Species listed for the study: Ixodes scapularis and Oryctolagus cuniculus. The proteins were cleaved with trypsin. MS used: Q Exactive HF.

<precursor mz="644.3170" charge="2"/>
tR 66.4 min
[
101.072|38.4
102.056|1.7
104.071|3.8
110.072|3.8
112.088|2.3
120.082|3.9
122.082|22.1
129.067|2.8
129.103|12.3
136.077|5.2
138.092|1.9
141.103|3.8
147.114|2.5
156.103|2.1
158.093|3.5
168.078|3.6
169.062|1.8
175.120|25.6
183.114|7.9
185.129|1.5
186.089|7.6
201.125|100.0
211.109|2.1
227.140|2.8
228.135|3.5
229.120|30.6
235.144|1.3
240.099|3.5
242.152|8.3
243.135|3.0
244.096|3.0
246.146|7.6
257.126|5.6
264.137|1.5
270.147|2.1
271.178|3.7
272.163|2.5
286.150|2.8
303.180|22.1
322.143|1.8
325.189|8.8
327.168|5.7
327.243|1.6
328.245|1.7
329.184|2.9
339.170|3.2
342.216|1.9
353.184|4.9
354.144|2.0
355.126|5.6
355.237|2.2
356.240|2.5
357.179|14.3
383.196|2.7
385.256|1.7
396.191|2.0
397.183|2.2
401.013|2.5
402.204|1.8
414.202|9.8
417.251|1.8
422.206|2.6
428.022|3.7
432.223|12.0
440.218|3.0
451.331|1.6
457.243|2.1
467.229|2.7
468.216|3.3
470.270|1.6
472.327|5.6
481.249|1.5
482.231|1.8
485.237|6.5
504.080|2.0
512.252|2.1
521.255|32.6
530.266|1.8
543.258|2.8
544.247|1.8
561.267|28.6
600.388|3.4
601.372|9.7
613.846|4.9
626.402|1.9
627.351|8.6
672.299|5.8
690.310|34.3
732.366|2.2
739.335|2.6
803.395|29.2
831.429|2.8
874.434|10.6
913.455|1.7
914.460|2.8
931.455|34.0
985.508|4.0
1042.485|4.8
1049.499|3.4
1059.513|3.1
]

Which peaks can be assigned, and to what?
ion	m/z
y1	175.120
y2	303.180
y3	432.223
y4	561.267
y5	690.310
y6	803.395
y6++	402.204
y7	874.434
y8	931.455
y9	1059.513
b2	229.120
b3	357.179
b4	414.202
b5	485.237
y1-NH3	158.093
y2-NH3	286.150
y4-H2O	543.258
y5-H2O	672.299
y9-NH3	1042.485
y9-H2O++	521.255
b2-H2O	211.109
b3-H2O	339.170
b4-H2O	396.191
b5-H2O	467.229
b5-NH3	468.216
a2	201.125
a3	329.184
a5	457.243
internal-GA	129.067
internal-AL	185.129
internal-QG	186.089
internal-LQ	242.152
internal-LE	243.135
internal-QGA	257.126
Imm-Q	101.072
Imm-E	102.056
Imm-R-NH3	112.088

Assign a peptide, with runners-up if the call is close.
DLQGALEEEQR
Posterior probability: 0.99
Not ruled out: none

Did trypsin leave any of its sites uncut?
No.

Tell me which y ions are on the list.
y1, y2, y3, y4, y5, y6, y7, y8 and y9.

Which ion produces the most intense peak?
m/z 201.125 is a2: the first 2 residues (DL), charge 1+, minus CO.

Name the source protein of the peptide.
Putative myosin class i heavy chain (A0A4D5S0C3, Ixodes scapularis), residues 1647 to 1657 (not unique: other genes encoding it, 1).